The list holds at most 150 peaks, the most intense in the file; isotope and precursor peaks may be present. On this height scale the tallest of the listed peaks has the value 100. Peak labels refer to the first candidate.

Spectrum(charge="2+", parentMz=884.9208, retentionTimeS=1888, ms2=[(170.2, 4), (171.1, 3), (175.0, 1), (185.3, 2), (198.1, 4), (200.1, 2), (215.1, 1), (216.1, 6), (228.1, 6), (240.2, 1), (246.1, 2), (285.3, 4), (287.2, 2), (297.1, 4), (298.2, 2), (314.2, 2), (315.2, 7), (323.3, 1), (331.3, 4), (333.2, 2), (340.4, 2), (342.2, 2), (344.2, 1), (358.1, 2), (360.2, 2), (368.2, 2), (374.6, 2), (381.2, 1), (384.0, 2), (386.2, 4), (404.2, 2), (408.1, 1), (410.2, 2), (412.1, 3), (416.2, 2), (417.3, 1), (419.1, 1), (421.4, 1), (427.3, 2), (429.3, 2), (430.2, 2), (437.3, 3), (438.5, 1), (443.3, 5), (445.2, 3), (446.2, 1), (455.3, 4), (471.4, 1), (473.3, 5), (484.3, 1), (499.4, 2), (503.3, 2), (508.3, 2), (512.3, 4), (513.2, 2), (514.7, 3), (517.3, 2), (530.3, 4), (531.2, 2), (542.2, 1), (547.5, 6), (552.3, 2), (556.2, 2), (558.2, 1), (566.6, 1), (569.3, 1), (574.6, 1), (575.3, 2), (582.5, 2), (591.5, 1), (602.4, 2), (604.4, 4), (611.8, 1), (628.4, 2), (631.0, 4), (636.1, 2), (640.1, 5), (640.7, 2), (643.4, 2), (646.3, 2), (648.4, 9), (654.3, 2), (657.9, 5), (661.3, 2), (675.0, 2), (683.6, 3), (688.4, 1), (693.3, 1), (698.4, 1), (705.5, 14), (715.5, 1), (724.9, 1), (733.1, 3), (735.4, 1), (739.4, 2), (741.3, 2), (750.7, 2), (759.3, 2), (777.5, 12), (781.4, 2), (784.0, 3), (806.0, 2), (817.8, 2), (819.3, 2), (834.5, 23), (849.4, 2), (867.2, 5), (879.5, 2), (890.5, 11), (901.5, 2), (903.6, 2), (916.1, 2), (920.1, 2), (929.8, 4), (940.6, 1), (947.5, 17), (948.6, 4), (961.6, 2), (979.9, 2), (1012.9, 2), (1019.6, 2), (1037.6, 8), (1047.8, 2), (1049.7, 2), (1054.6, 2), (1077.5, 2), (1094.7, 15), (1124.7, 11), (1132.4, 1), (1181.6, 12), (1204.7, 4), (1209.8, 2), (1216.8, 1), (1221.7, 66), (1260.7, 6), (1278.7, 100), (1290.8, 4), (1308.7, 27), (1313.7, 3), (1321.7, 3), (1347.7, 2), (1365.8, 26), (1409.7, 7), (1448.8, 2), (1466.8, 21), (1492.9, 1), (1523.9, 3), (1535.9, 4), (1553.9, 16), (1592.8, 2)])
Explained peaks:
mz,ion
331.3,y3
604.4,y5
705.5,y6
834.5,y7
947.5,y8
1094.7,y9
1181.6,y10
1278.7,y11
640.1,y11 2+
1365.8,y12
1466.8,y13
1523.9,y14
806.0,y15 2+
499.4,y4-H2O
1260.7,y11-H2O
228.1,b3-H2O
285.3,b4-H2O
386.2,b5-H2O
473.3,b6-H2O
948.6,y8 isotope
Top candidate: SASGTSPSFIETSE[Carbamidomethyl]GVR, low, 60%; SASGTSPSFIE[Carbamidomethyl]TSEGVR, very low, 10%; anything else, very low, 30%
Too few site-determining ions to place the modification firmly.

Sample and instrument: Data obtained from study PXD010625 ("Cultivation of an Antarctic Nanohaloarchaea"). Recorded for this sample: run type: fraction series; organism: Candidatus Nanohaloarchaeum antarcticus with Halorubrum lacusprofundi (enrichment co-culture); material: cells (whole cell protein extract); extract: SDS-PAGE gel slice, in-gel trypsin digest; fraction: gel slice 175-315 kDa. Digest: trypsin. The peptides were measured on Orbitrap Fusion Lumos. Fragment tolerance: 0.5 m/z.